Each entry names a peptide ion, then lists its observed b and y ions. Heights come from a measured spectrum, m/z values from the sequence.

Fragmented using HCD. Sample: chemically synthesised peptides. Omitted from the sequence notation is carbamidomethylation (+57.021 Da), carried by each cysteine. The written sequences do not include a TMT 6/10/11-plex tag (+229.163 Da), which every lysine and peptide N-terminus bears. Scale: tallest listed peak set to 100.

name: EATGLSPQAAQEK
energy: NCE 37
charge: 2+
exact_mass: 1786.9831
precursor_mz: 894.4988
data:
- [359.213, 65, "b(1)"]
- [376.276, 61, "y(1)"]
- [430.250, 46, "b(2)"]
- [500.785, 6, "y(7)^2"]
- [505.318, 38, "y(2)"]
- [531.298, 36, "b(3)"]
- [544.301, 7, "y(8)^2"]
- [588.319, 69, "b(4)"]
- [633.377, 38, "y(3)"]
- [701.403, 79, "b(5)"]
- [704.414, 44, "y(4)"]
- [775.451, 38, "y(5)"]
- [788.435, 90, "b(6)"]
- [885.488, 23, "b(7)"]
- [903.510, 10, "y(6)"]
- [1000.562, 100, "y(7)"]
- [1013.547, 24, "b(8)"]
- [1084.584, 21, "b(9)"]
- [1087.594, 44, "y(8)"]
- [1155.621, 15, "b(10)"]
- [1200.679, 9, "y(9)"]
- [1257.700, 18, "y(10)"]
- [1283.679, 9, "b(11)"]
- [1358.748, 13, "y(11)"]
- [1412.722, 9, "b(12)"]
- [1429.785, 14, "y(12)"]

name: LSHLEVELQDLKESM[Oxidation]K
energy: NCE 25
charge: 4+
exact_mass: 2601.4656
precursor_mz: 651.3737
data:
- [284.176, 14, "b(3)^2"]
- [305.675, 2, "y(3)^2"]
- [340.718, 18, "b(4)^2"]
- [376.276, 9, "y(1)"]
- [405.240, 88, "b(5)^2"]
- [454.774, 46, "b(6)^2"]
- [484.943, 3, "y(8)^3"]
- [519.295, 100, "b(7)^2"]
- [522.637, 6, "y(9)^3"]
- [523.311, 10, "y(2)"]
- [548.825, 19, "y(5)^2"]
- [565.651, 4, "y(10)^3"]
- [567.345, 27, "b(3)"]
- [575.837, 39, "b(8)^2"]
- [598.674, 3, "y(11)^3"]
- [605.367, 29, "y(6)^2"]
- [610.343, 13, "y(3)"]
- [622.036, 17, "b(12)^3"]
- [639.866, 22, "b(9)^2"]
- [662.881, 46, "y(7)^2"]
- [665.051, 16, "b(13)^3"]
- [679.383, 4, "y(13)^3"]
- [680.429, 6, "b(4)"]
- [694.061, 8, "b(14)^3"]
- [697.380, 28, "b(10)^2"]
- [726.910, 73, "y(8)^2"]
- [739.386, 13, "y(4)"]
- [753.922, 7, "b(11)^2"]
- [783.452, 54, "y(9)^2"]
- [809.472, 9, "b(5)"]
- [847.974, 49, "y(10)^2"]
- [897.508, 42, "y(11)^2"]
- [908.540, 6, "b(6)"]
- [962.029, 23, "y(12)^2"]
- [1037.583, 6, "b(7)"]
- [1150.667, 5, "b(8)"]

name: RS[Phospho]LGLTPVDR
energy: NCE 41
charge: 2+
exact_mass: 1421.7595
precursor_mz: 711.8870
data:
- [175.119, 100, "y(1)"]
- [290.146, 6, "y(2)"]
- [386.271, 17, "b(1)"]
- [389.214, 1, "y(3)"]
- [486.267, 17, "y(4)"]
- [587.315, 4, "y(5)"]
- [700.399, 2, "y(6)"]
- [757.420, 5, "y(7)"]
- [870.504, 7, "y(8)"]

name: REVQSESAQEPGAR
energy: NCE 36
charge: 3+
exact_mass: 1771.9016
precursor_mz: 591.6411
data:
- [175.119, 34, "y(1)"]
- [200.619, 4, "y(4)^2"]
- [258.161, 13, "b(2)^2"]
- [303.178, 3, "y(3)"]
- [307.695, 4, "b(3)^2"]
- [371.724, 13, "b(4)^2"]
- [400.230, 100, "y(4)"]
- [415.240, 5, "b(5)^2"]
- [479.761, 38, "b(6)^2"]
- [523.277, 32, "b(7)^2"]
- [529.273, 17, "y(5)"]
- [558.796, 16, "b(8)^2"]
- [614.382, 6, "b(3)"]
- [622.825, 36, "b(9)^2"]
- [657.331, 22, "y(6)"]
- [687.347, 62, "b(10)^2"]
- [728.369, 23, "y(7)"]
- [764.384, 5, "b(12)^2"]
- [799.902, 8, "b(13)^2"]
- [815.401, 31, "y(8)"]
- [958.516, 5, "b(6)"]
- [1031.475, 10, "y(10)"]
- [1116.585, 6, "b(8)"]
- [1258.602, 5, "y(12)"]

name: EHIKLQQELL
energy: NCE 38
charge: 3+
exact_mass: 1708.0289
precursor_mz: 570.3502
data:
- [132.102, 13, "y(1)"]
- [245.186, 14, "y(2)"]
- [248.639, 8, "b(2)^2"]
- [305.182, 5, "b(3)^2"]
- [359.213, 14, "b(1)"]
- [483.810, 100, "b(4)^2"]
- [496.272, 46, "b(2)"]
- [540.352, 66, "b(5)^2"]
- [604.382, 97, "b(6)^2"]
- [609.356, 8, "b(3)"]
- [668.411, 54, "b(7)^2"]
- [732.932, 75, "b(8)^2"]
- [789.474, 4, "b(9)^2"]

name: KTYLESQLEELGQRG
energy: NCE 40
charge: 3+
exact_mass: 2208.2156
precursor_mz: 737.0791
data:
- [232.140, 12, "y(2)"]
- [294.218, 21, "b(1)^2"]
- [344.742, 42, "b(2)^2"]
- [360.199, 8, "y(3)"]
- [417.220, 33, "y(4)"]
- [426.273, 100, "b(3)^2"]
- [482.815, 50, "b(4)^2"]
- [530.305, 58, "y(5)"]
- [547.337, 83, "b(5)^2"]
- [587.428, 21, "b(1)"]
- [590.853, 58, "b(6)^2"]
- [654.882, 79, "b(7)^2"]
- [659.347, 46, "y(6)"]
- [688.476, 8, "b(2)"]
- [711.424, 25, "b(8)^2"]
- [775.945, 25, "b(9)^2"]
- [788.390, 46, "y(7)"]
- [840.466, 17, "b(10)^2"]
- [851.539, 12, "b(3)"]
- [901.474, 38, "y(8)"]
- [964.623, 8, "b(4)"]
- [1029.532, 8, "y(9)"]
- [1093.666, 8, "b(5)"]
- [1116.564, 29, "y(10)"]
- [1180.698, 4, "b(6)"]
- [1245.607, 17, "y(11)"]
- [1358.691, 12, "y(12)"]
- [1521.754, 4, "y(13)"]

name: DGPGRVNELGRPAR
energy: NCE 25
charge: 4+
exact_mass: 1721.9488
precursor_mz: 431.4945
data:
- [172.108, 3, "y(3)^2"]
- [175.119, 5, "y(1)"]
- [278.669, 1, "y(5)^2"]
- [335.211, 41, "y(6)^2"]
- [343.209, 14, "y(3)"]
- [345.197, 38, "b(1)"]
- [356.701, 7, "b(5)^2"]
- [402.219, 9, "b(2)"]
- [441.253, 2, "y(12)^3"]
- [456.754, 11, "y(8)^2"]
- [460.260, 100, "y(13)^3"]
- [460.923, 44, "b(11)^3"]
- [463.256, 6, "b(7)^2"]
- [506.288, 11, "y(9)^2"]
- [516.953, 5, "b(13)^3"]
- [527.778, 35, "b(8)^2"]
- [556.293, 2, "b(4)"]
- [584.320, 4, "b(9)^2"]
- [612.830, 2, "b(10)^2"]

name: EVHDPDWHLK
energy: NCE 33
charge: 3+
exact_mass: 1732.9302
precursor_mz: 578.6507
data:
- [298.174, 3, "b(3)^2"]
- [313.713, 35, "y(3)^2"]
- [355.687, 14, "b(4)^2"]
- [359.213, 6, "b(1)"]
- [376.276, 59, "y(1)"]
- [406.753, 37, "y(4)^2"]
- [458.281, 11, "b(2)"]
- [461.727, 25, "b(6)^2"]
- [464.266, 3, "y(5)^2"]
- [489.360, 73, "y(2)"]
- [512.792, 82, "y(6)^2"]
- [554.767, 5, "b(7)^2"]
- [595.340, 10, "b(3)"]
- [623.296, 11, "b(8)^2"]
- [626.419, 32, "y(3)"]
- [710.367, 100, "b(4)"]
- [812.498, 5, "y(4)"]
- [922.447, 27, "b(6)"]
- [1024.578, 4, "y(6)"]
- [1108.526, 8, "b(7)"]